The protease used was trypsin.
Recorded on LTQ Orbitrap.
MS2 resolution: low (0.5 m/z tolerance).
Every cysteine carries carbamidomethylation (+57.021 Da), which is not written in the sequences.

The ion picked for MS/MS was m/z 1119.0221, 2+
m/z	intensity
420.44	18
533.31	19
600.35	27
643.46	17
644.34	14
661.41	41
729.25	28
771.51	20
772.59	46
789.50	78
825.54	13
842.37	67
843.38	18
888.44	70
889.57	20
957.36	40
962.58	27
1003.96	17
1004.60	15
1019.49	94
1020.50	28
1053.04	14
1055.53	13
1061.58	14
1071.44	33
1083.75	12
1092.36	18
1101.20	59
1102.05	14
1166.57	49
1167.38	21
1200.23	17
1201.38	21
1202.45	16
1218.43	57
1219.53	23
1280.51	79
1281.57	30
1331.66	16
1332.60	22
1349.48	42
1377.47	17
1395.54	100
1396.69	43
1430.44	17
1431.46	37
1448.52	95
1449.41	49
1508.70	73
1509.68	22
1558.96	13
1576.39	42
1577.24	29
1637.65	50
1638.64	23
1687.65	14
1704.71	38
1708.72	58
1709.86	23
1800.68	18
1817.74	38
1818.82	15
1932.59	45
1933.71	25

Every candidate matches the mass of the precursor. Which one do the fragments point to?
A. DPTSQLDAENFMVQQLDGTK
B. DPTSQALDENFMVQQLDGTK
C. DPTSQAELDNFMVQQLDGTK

DPTSQAELDNFMVQQLDGTK, choice C.

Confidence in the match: firm, 99%
Fragment matches: 533.31 y5; 600.35 b6; 661.41 y6; 729.25 b7; 789.50 y7; 842.37 b8; 843.38 b8 isotope; 888.44 y8; 889.57 y8 isotope; 957.36 b9; 962.58 y17++; 1003.96 y18-H2O++; 1019.49 y9; 1020.50 y9 isotope; 1061.58 y19++; 1071.44 b10; 1166.57 y10; 1167.38 y10 isotope; 1201.38 b11-NH3; 1202.45 b11-NH3 isotope; 1218.43 b11; 1219.53 b11 isotope; 1280.51 y11; 1281.57 y11 isotope; 1349.48 b12; 1395.54 y12; 1396.69 y12 isotope; 1448.52 b13; 1449.41 b13 isotope; 1508.70 y13; 1509.68 y13 isotope; 1637.65 y14; 1638.64 y14 isotope; 1687.65 b15-NH3; 1704.71 b15; 1708.72 y15; 1709.86 y15 isotope; 1800.68 b16-NH3; 1817.74 b16